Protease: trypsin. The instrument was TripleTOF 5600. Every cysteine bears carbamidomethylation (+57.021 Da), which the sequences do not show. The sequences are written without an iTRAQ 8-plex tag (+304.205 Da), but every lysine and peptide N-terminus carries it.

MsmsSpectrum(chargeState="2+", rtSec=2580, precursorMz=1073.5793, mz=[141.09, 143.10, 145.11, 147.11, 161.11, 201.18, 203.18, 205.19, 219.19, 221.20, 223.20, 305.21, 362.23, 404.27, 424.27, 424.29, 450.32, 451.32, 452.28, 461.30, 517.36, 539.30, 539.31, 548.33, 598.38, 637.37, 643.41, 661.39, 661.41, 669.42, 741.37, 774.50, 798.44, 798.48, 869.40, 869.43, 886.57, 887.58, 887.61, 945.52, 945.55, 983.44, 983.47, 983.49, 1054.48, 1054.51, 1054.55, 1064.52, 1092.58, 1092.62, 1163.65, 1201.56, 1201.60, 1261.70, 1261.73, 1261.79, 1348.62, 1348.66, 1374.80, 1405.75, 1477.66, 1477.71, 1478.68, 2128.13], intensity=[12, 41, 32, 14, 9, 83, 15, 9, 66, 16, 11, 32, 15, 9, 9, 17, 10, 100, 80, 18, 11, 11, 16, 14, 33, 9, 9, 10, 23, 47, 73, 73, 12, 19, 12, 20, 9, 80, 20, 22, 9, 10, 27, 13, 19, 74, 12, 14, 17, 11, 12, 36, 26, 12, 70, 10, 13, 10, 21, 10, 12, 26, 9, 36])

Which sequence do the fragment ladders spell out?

Converting the precursor at m/z 1073.5793 (2+) to neutral mass gives 2145.144 Da.

For the y series, read from the C-terminus and start from water plus a proton (19.018):
y1 451.32: +432.30 = K(+304.21)
y2 598.38: +147.06 = F
y3 669.42: +71.04 = A
y4 798.48: +129.06 = E
y5 945.55: +147.07 = F
y6 1092.62: +147.07 = F
y7 1163.65: +71.03 = A
y9 1405.75: +242.10 = maybe N + Q; order not shown
Final y -> MH+: 740.40 = residues left unassigned

The b ions, taken from the N-terminus, build up from a proton (1.007):
b1 452.28: +451.27 = F with the terminal +304.21
b2 539.31: +87.03 = S
b4 741.37: +202.06 = maybe A + M, or D + S; order not shown
b5 869.43: +128.06 = Q
b6 983.47: +114.04 = N
b7 1054.51: +71.04 = A
b8 1201.56: +147.05 = F

The steps fix FS(202.06 Da)QNAFFEAFK, where a mass stands for residues that they leave open.

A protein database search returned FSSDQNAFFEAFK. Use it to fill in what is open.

SD weighs 202.059, for the gap of 202.06.
Its calculated mass is 2145.099 Da, and the precursor gives 2145.144.

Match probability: 99%
Interpreted peaks: 424.29 -> a1, 451.32 -> y1, 452.28 -> b1, 539.31 -> b2, 598.38 -> y2, 669.42 -> y3, 741.37 -> b4, 798.48 -> y4, 869.43 -> b5, 945.55 -> y5, 983.47 -> b6, 1054.51 -> b7, 1092.62 -> y6, 1163.65 -> y7, 1201.56 -> b8, 1348.66 -> b9, 1405.75 -> y9, 1477.71 -> b10